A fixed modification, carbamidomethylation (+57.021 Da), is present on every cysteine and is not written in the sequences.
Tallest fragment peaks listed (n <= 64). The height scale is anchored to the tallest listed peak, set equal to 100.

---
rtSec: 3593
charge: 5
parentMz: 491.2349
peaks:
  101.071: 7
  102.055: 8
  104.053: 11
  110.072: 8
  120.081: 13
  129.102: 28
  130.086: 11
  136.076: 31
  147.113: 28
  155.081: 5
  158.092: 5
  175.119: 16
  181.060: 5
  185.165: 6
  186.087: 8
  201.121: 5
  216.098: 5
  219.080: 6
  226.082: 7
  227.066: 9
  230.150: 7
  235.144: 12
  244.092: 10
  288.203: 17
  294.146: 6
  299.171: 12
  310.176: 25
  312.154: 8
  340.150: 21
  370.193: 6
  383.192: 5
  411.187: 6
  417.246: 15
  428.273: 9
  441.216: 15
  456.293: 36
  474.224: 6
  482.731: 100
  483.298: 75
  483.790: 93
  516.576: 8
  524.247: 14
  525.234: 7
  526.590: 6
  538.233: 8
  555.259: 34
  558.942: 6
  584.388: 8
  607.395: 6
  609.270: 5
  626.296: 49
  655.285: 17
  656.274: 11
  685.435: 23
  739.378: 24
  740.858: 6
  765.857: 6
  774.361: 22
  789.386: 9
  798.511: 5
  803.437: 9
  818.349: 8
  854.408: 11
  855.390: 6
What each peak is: {"175.12": "y1 +R", "288.20": "y2 +L", "417.25": "y3 +E", "774.36": "b14^2", "516.58": "b14^3", "158.09": "y1-NH3", "765.86": "b14-NH3^2", "102.06": "E immonium", "104.05": "M immonium", "110.07": "H immonium"}
Candidates, best first:
1. LTREESDHVHTNAGMEDLELR: tentative
Neutral mass: 2451.138 Da

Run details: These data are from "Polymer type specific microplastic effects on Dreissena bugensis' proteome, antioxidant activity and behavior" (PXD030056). Species sampled: Dreissena rostriformis bugensis. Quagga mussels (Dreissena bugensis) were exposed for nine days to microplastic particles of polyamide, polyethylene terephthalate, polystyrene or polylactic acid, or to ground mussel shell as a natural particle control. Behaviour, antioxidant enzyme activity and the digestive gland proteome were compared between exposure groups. Experimental condition: material: digestive gland. Protease: trypsin. MS/MS acquired on Q Exactive HF-X.